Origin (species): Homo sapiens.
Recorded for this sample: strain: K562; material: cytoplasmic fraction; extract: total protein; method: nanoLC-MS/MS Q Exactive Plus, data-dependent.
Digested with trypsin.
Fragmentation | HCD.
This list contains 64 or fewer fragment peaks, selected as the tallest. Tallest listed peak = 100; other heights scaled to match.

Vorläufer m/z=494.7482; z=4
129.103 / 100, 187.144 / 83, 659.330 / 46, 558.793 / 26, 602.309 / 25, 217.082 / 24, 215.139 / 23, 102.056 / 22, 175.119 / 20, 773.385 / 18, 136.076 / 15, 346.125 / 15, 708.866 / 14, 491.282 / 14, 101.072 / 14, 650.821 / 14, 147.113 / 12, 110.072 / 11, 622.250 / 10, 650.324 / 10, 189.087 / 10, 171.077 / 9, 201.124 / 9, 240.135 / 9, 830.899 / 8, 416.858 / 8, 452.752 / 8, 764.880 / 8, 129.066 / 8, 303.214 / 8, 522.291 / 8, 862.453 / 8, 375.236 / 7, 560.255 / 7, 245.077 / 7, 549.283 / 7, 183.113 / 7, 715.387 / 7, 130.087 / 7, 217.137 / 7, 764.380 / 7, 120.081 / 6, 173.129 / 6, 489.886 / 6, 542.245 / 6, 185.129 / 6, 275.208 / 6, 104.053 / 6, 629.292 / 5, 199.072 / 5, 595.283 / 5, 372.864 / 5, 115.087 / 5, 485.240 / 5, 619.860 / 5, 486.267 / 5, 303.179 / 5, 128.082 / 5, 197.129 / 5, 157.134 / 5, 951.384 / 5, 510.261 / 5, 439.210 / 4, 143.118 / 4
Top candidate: TLTDEVNSPDSDRRDKK
Chance of being right: 99%
Molecular formula: C79H134N26O33; Calculated mass: 1974.9607 Da; Intensity explained: 66%
Fragment assignments:
  129.103 y1-H2O
  187.144 a2
  659.330 b6
  558.793 y9^2
  602.309 y10^2
  217.082 int. TD
  215.139 b2
  102.056 immonium E
  773.385 y13^2
  346.125 int. TDE
  708.866 y12^2
  650.821 y11-NH3^2
  147.113 y1
  650.324 y11-H2O^2
  189.087 int. TD-CO
  830.899 y14^2
  452.752 y7^2
  764.880 y13-NH3^2
  560.255 b5
  245.077 int. DE
  130.087 y1-NH3
  764.380 y13-H2O^2
  542.245 b5-H2O
  275.208 y2
  199.072 int. TD-H2O
  372.864 y9^3
  197.129 b2-H2O
  510.261 y8^2